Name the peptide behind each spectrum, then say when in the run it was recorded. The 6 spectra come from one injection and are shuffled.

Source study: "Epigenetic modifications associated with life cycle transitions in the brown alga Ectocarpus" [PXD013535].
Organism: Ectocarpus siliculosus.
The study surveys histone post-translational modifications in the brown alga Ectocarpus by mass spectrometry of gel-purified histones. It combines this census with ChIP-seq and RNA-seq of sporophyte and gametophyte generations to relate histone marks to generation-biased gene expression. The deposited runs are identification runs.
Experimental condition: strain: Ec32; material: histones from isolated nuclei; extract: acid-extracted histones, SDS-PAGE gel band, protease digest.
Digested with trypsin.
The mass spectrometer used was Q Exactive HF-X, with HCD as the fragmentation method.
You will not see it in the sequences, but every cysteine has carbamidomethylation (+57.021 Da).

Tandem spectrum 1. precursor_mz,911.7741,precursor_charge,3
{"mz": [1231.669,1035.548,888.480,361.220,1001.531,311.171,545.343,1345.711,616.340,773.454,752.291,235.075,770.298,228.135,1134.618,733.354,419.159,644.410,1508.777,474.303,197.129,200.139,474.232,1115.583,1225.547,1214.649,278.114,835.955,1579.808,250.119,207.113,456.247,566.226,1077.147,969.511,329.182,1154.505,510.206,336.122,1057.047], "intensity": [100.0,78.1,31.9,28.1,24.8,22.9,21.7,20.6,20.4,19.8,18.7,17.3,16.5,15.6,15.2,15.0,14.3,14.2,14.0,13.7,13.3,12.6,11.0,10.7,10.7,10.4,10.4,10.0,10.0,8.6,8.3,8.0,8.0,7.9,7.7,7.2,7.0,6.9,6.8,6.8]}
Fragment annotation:
- 197.129: internal PV
- 235.075: b2
- 250.119: internal YN-CO
- 278.114: internal YN
- 311.171: internal NPV
- 336.122: b3
- 361.220: y3
- 419.159: b4-H2O
- 456.247: internal PTSVA
- 474.232: internal YNPV
- 474.303: y4
- 545.343: y5
- 566.226: b5-H2O
- 616.340: y11²⁺
- 644.410: y6
- 752.291: b7-H2O
- 770.298: b7
- 773.454: y7
- 888.480: y8
- 1035.548: y9
- 1134.618: y10
- 1154.505: b11
- 1214.649: y11-NH3
- 1225.547: b12
- 1231.669: y11
- 1345.711: y12
- 1508.777: y13
- 1579.808: y14
Putative peptide: SM[+15.9949]TTFGEPTSVAYNPVFDEVAISVR (99%)
RT: 89.8 min

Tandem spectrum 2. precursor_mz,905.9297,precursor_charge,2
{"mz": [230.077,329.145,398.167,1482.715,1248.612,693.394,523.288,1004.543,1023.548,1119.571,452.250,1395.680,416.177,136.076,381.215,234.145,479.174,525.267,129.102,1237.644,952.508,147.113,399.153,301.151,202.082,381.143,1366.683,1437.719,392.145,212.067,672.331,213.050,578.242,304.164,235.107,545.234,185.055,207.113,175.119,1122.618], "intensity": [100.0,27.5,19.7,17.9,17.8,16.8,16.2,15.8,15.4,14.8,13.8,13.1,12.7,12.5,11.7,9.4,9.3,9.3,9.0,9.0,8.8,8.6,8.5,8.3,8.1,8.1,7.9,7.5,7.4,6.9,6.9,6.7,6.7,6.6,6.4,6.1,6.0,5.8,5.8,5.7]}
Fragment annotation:
- 129.102: y1-H2O
- 147.113: y1
- 202.082: a2
- 207.113: internal SF-CO
- 212.067: b2-H2O
- 213.050: b2-NH3
- 230.077: b2
- 234.145: y2
- 235.107: internal SF
- 301.151: a3
- 329.145: b3
- 381.215: y3
- 392.145: internal FED
- 398.167: b4-H2O
- 399.153: b4-NH3
- 416.177: b4
- 452.250: y4
- 479.174: internal SFED
- 523.288: y5
- 525.267: internal PN[+0.9840]GLAA
- 545.234: b5-H2O
- 693.394: y7
- 1004.543: y10
- 1119.571: y11
- 1248.612: y12
- 1395.680: y13
- 1482.715: y14
Putative peptide: DNVSFEDVPN[+0.9840]GLAAFSK (98%)
RT: 85.2 min

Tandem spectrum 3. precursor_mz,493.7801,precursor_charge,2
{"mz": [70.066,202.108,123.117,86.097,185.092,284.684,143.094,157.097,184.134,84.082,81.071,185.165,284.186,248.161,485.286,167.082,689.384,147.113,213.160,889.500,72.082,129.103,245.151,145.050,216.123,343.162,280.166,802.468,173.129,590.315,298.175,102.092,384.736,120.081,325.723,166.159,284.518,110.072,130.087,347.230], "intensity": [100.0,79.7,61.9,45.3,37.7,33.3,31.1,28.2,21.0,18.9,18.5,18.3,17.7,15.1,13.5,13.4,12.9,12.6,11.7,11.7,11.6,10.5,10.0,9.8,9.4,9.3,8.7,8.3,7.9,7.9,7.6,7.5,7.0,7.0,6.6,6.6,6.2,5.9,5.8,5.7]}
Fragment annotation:
- 70.066: Imm-P
- 72.082: Imm-V
- 84.082: Imm-K-NH3
- 86.097: Imm-L/I
- 129.103: y1-H2O
- 130.087: y1-NH3
- 147.113: y1
- 157.097: a2
- 167.082: b2-H2O
- 185.092: b2
- 185.165: internal IV-CO
- 213.160: internal IV
- 248.161: y2
- 280.166: b3-H2O
- 298.175: b3
- 343.162: internal VNE
- 347.230: y3
- 590.315: y5
- 689.384: y6
- 802.468: y7
- 889.500: y8
Putative peptide: PSIVNEVTK (99%)
RT: 60.0 min

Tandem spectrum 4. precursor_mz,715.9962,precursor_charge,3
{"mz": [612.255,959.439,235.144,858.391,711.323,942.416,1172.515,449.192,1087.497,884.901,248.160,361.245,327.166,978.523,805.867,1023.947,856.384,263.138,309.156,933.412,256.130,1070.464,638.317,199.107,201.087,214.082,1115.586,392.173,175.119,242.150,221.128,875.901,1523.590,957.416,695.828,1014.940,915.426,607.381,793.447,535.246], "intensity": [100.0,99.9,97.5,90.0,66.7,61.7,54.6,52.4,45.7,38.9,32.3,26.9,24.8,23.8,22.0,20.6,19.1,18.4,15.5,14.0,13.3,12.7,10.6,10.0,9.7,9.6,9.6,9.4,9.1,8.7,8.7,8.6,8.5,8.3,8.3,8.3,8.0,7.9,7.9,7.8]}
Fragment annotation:
- 235.144: a2
- 248.160: y2
- 263.138: b2
- 361.245: y3
- 607.381: y5
- 638.317: y11²⁺
- 695.828: y12²⁺
- 793.447: y7
- 805.867: y14²⁺
- 856.384: y15²⁺
- 875.901: y16-H2O²⁺
- 884.901: y16²⁺
- 933.412: y17-H2O²⁺
- 942.416: y17²⁺
- 978.523: y9
- 1014.940: y18-H2O²⁺
- 1023.947: y18²⁺
- 1115.586: y10
Putative peptide: VYDGTGYDCHGQGEFVLTK (90%)
RT: 51.6 min

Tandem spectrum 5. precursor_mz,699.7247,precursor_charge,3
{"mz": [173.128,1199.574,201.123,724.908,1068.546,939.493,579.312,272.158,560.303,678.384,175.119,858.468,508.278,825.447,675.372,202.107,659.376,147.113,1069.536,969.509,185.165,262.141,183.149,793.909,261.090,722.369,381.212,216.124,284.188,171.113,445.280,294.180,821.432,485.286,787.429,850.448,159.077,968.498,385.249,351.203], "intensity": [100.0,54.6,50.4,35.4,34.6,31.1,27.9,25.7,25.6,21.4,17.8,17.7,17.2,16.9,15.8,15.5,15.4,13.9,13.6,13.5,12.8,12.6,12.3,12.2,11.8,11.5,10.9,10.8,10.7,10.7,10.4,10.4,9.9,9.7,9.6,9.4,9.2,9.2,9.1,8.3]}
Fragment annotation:
- 147.113: y1
- 159.077: b2
- 272.158: b3
- 294.180: internal PPV
- 381.212: internal PPVS
- 385.249: b4
- 445.280: y4
- 560.303: y5
- 659.376: y6
- 724.908: y14²⁺
- 787.429: y7
- 825.447: b8-H2O
- 858.468: y8
Putative peptide: SALLYTPPVSPLAQVN[+0.9840]GQIK (98%)
RT: 81.9 min

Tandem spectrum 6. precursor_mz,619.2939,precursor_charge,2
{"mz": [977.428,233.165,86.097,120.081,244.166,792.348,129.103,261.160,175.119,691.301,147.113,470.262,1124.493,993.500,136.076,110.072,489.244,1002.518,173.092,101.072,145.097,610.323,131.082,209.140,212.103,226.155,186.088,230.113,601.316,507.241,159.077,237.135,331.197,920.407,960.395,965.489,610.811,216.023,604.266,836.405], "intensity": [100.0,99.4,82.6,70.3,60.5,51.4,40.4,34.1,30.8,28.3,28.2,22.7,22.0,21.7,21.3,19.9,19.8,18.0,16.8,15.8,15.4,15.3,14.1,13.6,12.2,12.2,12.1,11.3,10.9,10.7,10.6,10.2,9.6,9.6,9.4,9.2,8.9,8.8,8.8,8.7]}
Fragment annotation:
- 86.097: Imm-L/I
- 101.072: Imm-Q
- 120.081: Imm-F
- 175.119: y1
- 186.088: internal GQ
- 212.103: internal QT-H2O
- 230.113: internal QT
- 233.165: a2
- 261.160: b2
- 489.244: y4
- 604.266: y5
- 691.301: y6
- 792.348: y7
- 920.407: y8
- 960.395: y9-NH3
- 977.428: y9
- 1124.493: y10
Putative peptide: IFGQTSN[+0.9840]NAER (95%)
RT: 31.5 min